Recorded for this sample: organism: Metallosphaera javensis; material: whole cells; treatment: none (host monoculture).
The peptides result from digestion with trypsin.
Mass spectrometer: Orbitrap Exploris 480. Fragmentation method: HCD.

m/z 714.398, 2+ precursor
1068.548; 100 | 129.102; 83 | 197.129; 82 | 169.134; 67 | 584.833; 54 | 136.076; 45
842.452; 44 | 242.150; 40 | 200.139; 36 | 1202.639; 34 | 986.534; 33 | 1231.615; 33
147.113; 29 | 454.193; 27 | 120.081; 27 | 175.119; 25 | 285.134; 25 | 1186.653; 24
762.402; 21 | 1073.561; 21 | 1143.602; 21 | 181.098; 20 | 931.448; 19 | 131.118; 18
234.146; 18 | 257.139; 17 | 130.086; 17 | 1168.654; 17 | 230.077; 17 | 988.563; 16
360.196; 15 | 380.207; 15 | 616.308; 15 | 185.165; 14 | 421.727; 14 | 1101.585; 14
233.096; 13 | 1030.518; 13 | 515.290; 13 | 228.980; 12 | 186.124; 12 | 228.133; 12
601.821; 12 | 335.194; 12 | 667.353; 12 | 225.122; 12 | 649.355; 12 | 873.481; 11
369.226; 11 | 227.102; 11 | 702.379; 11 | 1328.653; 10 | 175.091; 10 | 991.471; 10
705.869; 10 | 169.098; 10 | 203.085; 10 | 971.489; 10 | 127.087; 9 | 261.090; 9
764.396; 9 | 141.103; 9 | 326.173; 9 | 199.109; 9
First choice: IQLSPSHIELYK (strong, 90%)
Mods: none
Monoisotopic mass: 1426.7820 Da
Intensity explained: 22%
Precursor neutral mass: 1426.781 Da
Explained peaks: 129.102 = y1-18, 130.086 = y1-17, 136.076 = immonium Y, 147.113 = y1, 225.122 = b2-17, 242.150 = b2, 986.534 = y8, 1073.561 = y9, 1101.585 = b10-17, 1186.653 = y10